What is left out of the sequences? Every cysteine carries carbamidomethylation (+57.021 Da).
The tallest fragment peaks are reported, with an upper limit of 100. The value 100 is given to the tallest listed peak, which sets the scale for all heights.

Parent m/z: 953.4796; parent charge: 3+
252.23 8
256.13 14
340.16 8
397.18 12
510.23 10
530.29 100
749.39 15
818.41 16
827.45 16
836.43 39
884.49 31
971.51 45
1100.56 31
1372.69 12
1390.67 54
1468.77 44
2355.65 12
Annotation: 530.29 y5, 827.45 y8 +PSL, 884.49 y9 +G, 971.51 y10 +S, 1100.56 y11 +E, 1468.77 y15, 340.16 b3 +TTH, 749.39 b8, 836.43 b9 +S, 1390.67 b16, 818.41 b9-H2O, 256.13 int. SAP, 397.18 int. PGGGQ
Likeliest peptide: TTHPAGALSPGGGQSAPASLESGPSLPGTQK (fairly confident)
Mods: none
Elemental formula: C121H196N36O44
Monoisotopic mass: 2857.4206 Da
Order not shown by the fragments: T1-H3, P4-L8, P10-A16, P17-L20, P24-L26, P27-K31

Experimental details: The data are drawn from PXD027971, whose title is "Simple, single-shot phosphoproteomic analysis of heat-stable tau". Organisms in this study: Macaca mulatta and Rattus norvegicus. Sample conditions: material: dorsolateral prefrontal cortex; time: 15.5 years of age; age group: young; extract: heat-stable fraction, total lysate (unenriched). The digest was prepared with trypsin. Spectra were acquired on Q Exactive.